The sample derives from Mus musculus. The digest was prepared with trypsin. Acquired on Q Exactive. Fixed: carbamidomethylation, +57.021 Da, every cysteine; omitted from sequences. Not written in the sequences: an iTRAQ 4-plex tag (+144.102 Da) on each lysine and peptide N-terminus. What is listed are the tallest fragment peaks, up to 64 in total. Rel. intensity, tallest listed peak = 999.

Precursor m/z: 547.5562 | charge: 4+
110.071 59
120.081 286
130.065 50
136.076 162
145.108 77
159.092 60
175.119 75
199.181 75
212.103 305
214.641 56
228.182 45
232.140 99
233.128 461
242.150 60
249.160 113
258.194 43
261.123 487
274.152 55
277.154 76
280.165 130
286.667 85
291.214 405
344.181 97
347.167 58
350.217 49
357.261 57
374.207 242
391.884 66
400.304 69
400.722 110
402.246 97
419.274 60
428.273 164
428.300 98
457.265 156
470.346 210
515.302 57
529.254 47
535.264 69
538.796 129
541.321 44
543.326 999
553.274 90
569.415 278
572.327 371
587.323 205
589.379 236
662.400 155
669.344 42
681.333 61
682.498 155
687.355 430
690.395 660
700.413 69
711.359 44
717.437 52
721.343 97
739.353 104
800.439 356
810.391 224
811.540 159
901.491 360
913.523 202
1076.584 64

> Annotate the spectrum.
ion	m/z
y1	291.21
y2	428.27
y2++	214.64
y3	515.30
y4	572.33
y4++	286.67
y5	687.36
y5++	344.18
y6	800.44
y6++	400.72
y7	913.52
y7++	457.27
y8	1076.58
y8++	538.80
y9++	587.32
y9+++	391.88
b1	258.19
b3	428.30
b4	543.33
b5	690.40
b7	901.49
y5-H2O	669.34
a3	400.30
a5	662.40
PN internal	212.10
PY-CO internal	233.13
YL-CO internal	249.16
PY internal	261.12
YL internal	277.15
LPY internal	374.21
H immonium	110.07
F immonium	120.08
Y immonium	136.08
tag ion	145.11

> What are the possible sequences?
1) LGLDFPNLPYLIDGSHK | 0.99

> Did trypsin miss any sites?
None present.